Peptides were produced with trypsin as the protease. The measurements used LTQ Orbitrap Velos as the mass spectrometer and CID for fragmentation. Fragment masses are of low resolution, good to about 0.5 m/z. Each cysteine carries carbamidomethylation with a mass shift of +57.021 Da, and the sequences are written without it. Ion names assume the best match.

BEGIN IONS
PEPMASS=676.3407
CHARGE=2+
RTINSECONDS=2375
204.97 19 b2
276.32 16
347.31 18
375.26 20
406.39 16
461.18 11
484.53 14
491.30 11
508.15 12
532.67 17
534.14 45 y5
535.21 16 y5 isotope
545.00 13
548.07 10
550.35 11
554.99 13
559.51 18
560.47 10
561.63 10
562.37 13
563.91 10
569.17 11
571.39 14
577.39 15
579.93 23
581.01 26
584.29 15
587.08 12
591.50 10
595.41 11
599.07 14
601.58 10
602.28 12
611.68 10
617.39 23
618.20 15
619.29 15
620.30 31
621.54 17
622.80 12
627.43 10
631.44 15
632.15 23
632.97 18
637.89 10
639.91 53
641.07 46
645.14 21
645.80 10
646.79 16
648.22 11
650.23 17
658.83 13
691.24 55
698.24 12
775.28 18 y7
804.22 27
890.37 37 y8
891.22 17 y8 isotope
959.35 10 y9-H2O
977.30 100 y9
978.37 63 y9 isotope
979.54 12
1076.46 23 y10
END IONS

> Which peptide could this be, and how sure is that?
FGAVSDQLQATSK
Estimated confidence: 99%

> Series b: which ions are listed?
b2.

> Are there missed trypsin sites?
Zero.

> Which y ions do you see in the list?
y5, y7, y8, y9 and y10.